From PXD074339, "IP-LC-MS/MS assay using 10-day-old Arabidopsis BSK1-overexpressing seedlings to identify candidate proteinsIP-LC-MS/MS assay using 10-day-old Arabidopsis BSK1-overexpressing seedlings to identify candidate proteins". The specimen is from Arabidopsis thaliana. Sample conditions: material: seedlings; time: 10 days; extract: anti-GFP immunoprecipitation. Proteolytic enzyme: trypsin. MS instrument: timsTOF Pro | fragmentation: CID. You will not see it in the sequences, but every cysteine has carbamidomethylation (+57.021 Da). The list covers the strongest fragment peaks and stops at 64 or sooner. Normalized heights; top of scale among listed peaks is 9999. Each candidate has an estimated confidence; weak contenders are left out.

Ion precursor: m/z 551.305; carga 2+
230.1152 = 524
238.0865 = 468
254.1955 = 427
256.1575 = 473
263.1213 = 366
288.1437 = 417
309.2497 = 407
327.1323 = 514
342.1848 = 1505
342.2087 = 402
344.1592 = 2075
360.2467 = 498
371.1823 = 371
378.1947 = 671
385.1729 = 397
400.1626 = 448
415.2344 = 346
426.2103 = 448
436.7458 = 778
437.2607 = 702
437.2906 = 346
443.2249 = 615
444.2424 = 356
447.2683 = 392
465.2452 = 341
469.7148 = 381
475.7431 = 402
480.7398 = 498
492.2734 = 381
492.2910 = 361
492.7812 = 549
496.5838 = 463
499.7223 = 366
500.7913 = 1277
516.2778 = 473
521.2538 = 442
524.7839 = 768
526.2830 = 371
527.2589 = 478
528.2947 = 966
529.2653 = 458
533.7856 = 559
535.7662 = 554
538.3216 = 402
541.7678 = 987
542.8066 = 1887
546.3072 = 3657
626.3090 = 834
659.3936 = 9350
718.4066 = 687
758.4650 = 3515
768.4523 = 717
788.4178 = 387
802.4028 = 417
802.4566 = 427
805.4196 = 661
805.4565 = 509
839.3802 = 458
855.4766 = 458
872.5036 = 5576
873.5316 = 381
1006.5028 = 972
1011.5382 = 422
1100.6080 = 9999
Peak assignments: 546.3072 -> y5, 659.3936 -> y6 +L, 758.4650 -> y7 +V, 872.5036 -> y8 +N, 436.7458 -> y8^2+, 500.7913 -> y9^2+ +Q, 230.1152 -> b2 +TQ, 344.1592 -> b3 +N, 443.2249 -> b4 +V, 528.2947 -> y5-18, 529.2653 -> y5-17, 855.4766 -> y8-17, 492.2734 -> y9-17^2+, 327.1323 -> b3-17, 426.2103 -> b4-17, 415.2344 -> a4, 542.8066 -> p-17^2+
Assignment: TQNVLGEKGR
Match probability: 90%
Mods: none
Molecular formula: C45H80N16O16
Theoretical neutral mass: 1100.5938 Da
Explained intensity: 49%
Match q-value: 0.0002
Observed mass: 1100.595 Da
Residues the ladder does not order: G6-R10